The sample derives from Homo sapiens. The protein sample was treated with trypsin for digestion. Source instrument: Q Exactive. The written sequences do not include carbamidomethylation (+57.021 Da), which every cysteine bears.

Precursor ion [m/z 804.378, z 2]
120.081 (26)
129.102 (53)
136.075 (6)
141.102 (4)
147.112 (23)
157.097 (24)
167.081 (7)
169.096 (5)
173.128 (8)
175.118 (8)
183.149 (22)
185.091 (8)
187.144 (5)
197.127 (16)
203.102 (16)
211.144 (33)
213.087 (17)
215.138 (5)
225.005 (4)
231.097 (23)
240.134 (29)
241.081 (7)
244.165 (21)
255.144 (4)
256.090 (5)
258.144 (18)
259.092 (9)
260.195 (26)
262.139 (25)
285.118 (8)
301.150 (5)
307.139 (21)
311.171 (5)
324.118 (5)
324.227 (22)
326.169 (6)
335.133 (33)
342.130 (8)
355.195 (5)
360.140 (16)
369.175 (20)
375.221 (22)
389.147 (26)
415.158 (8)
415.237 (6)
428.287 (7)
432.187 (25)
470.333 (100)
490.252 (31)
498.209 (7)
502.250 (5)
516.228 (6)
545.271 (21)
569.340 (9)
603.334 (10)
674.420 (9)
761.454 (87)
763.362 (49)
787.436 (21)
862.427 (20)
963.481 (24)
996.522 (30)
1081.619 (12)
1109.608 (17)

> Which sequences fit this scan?
(carb)-LTEEETVCLDLDK
Chance of being right: 90%

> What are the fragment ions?
| m/z | ion |
|---|---|
| 129.102 | a(1) |
| 147.112 | y(1) |
| 157.097 | b(1) |
| 240.134 | b(2)-18 |
| 258.144 | b(2) |
| 262.139 | y(2) |
| 342.130 | int. TEE-18 |
| 360.140 | int. TEE |
| 369.175 | b(3)-18 |
| 375.221 | y(3) |
| 389.147 | int. CLD |
| 490.252 | y(4) |
| 516.228 | b(4) |
| 603.334 | y(5) |
| 763.362 | y(6) |
| 862.427 | y(7) |
| 963.481 | y(8) |

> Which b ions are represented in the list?
b1, b2 and b4.

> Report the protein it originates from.
Desmoplakin (DSP, P15924), residues 791 to 803.

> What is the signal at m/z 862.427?
m/z 862.427: y(7), the last 7 residues (VCLDLDK), charge 1+.

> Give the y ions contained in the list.
y1, y2, y3, y4, y5, y6, y7 and y8.